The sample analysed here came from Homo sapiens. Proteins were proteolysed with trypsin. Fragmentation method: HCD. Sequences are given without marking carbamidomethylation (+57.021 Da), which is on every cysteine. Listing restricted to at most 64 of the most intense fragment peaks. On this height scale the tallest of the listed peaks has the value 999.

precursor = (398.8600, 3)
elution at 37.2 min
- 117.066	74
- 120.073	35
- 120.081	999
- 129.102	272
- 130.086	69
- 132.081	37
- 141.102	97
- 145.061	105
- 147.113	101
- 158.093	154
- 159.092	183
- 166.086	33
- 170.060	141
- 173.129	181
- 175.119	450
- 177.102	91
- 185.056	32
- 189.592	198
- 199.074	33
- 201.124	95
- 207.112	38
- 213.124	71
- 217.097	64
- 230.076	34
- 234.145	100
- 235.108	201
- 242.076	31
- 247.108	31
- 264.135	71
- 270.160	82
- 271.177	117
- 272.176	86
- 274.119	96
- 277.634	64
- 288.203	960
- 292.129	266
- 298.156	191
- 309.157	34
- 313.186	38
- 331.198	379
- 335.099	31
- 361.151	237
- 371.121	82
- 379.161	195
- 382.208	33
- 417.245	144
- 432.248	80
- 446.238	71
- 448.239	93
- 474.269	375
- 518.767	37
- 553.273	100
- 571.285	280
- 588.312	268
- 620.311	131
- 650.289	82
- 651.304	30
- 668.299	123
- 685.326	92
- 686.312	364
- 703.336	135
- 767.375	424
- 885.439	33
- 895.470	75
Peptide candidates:
#1 SGFSLDNGELR [0.90]
Calculated monoisotopic mass: 1193.5677 Da
Share of listed intensity explained: 61%
Protein match: NSFL1 cofactor p47 (NSFL1C, Q9UNZ2)
Protein positions: 189-199
Annotated peaks:
| m/z | ion |
|---|---|
| 175.12 | y1 |
| 288.20 | y2 |
| 417.25 | y3 |
| 474.27 | y4 |
| 588.31 | y5 |
| 703.34 | y6 |
| 145.06 | b2 |
| 292.13 | b3 |
| 379.16 | b4 |
| 158.09 | y1-NH3 |
| 271.18 | y2-NH3 |
| 571.29 | y5-NH3 |
| 685.33 | y6-H2O |
| 686.31 | y6-NH3 |
| 885.44 | y8-H2O |
| 274.12 | b3-H2O |
| 361.15 | b4-H2O |
| 117.07 | a2 |
| 264.14 | a3 |
| 173.13 | internal SL-CO |
| 201.12 | internal SL |
| 207.11 | internal FS-CO |
| 217.10 | internal FS-H2O |
| 230.08 | internal DN |
| 235.11 | internal FS |
| 120.08 | immonium F |